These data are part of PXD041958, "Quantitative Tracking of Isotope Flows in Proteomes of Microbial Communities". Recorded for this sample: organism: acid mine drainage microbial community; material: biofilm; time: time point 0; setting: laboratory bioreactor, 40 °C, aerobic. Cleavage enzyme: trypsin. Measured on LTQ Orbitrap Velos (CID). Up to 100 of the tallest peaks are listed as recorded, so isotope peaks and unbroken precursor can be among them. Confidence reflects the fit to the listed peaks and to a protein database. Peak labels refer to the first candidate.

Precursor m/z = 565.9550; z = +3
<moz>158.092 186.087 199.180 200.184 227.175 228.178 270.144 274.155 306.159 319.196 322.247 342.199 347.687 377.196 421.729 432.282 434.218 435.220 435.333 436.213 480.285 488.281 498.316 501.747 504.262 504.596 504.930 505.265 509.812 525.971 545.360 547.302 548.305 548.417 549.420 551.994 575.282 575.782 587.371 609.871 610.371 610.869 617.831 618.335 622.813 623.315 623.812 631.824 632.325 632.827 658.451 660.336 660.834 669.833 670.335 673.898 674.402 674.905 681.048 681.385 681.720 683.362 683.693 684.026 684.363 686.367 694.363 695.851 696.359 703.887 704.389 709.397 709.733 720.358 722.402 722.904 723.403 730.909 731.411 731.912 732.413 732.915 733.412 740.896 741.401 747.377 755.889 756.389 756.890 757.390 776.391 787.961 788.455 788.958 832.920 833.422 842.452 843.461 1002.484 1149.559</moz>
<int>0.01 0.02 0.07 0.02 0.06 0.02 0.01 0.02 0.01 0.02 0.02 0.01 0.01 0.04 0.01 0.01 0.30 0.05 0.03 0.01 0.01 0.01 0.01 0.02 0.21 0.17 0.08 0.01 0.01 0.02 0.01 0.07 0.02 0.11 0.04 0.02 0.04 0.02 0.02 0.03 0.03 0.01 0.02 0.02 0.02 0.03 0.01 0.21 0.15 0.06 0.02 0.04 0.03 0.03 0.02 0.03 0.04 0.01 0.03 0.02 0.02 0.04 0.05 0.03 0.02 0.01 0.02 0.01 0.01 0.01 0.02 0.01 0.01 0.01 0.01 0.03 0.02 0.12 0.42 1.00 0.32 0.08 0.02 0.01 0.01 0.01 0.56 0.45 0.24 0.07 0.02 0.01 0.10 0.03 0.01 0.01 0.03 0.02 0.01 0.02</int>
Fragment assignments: 306.159 [y_2]; 377.196 [y_3]; 434.218 [y_4]; 547.302 [y_5]; 274.155 [y_5^2+]; 694.363 [y_6]; 347.687 [y_6^2+]; 755.889 [y_13^2+]; 504.262 [y_13^3+]; 186.087 [b_2]; 1002.484 [b_9]; 501.747 [b_9^2+]; 1149.559 [b_10]; 575.282 [b_10^2+]; 631.824 [b_11^2+]; 660.336 [b_12^2+]; 695.851 [b_13^2+]; 747.377 [y_13-NH3^2+]; 741.401 [b_7-NH3]; 622.813 [b_11-H2O^2+]; 623.315 [b_11-NH3^2+]; 158.092 [a_2]; 435.220 [y_4 isotope]; 504.596 [y_13^3+ isotope]; 504.930 [y_13^3+ 2nd isotope]; 505.265 [y_13^3+ 3rd isotope]; 548.305 [y_5 isotope]; 575.782 [b_10^2+ isotope]; 623.812 [b_11-NH3^2+ isotope]; 632.325 [b_11^2+ isotope]; 632.827 [b_11^2+ 2nd isotope]; 660.834 [b_12^2+ isotope]; 696.359 [b_13^2+ isotope]; 756.389 [y_13^2+ isotope]; 756.890 [y_13^2+ 2nd isotope]; 757.390 [y_13^2+ 3rd isotope]
Proposed peptide: NAPFKTVDEFIGAMR 90%
PTMs: none
Chemical formula: C76H118N20O22S
Monoisotopic mass: 1694.8450 Da
Error: -1.1 ppm
Explained intensity: 48%
Neutral mass: 1694.843 Da
Residues whose order the peaks leave open: N1-A2, P3-E9, M14-R15